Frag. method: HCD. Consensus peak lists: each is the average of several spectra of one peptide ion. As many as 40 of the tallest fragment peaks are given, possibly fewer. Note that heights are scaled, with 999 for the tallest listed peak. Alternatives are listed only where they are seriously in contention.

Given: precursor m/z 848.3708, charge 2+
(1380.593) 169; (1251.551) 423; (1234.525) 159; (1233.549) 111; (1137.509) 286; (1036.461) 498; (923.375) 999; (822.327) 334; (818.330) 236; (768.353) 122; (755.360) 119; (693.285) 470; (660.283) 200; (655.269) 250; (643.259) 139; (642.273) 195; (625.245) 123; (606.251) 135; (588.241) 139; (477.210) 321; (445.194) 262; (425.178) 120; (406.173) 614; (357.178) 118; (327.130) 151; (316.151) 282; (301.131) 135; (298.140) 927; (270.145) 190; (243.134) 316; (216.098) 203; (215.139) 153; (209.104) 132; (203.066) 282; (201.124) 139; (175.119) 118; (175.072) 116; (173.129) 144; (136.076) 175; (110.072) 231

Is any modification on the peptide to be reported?
No.

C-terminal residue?
Serine, i.e. S.

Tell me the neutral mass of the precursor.
Applying (m/z − 1.00728) × 2 yields 1694.727 Da.

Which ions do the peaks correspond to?
mz,ion
406.173,y3
477.210,y4
606.251,y5
693.285,y6
822.327,y7
923.375,y8
1036.461,y9
1137.509,y10
1251.551,y11
1380.593,y12
203.066,b2
316.151,b3
445.194,b4
660.283,b6
588.241,y5-18
1233.549,y11-18
1234.525,y11-17
298.140,b3-18
642.273,b6-18
643.259,b6-17
755.360,b7-18
175.072,a2
173.129,internal SL-28
201.124,internal SL
209.104,internal AH
215.139,internal TL
216.098,internal NT
243.134,internal LE
301.131,internal HY
357.178,internal LEN
425.178,internal SEAH
110.072,imm. H
136.076,imm. Y

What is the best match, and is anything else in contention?
DSLENTLTESEAHYS - confident, 99%

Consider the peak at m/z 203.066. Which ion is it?
Identity of m/z 203.066: b2 - the first 2 residues (DS), charge 1+.

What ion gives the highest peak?
The ion observed at m/z 923.375 is y8. It represents the last 8 residues (TESEAHYS), charge 1+.

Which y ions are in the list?
y3, y4, y5, y6, y7, y8, y9, y10, y11 and y12.

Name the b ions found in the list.
b2, b3, b4 and b6.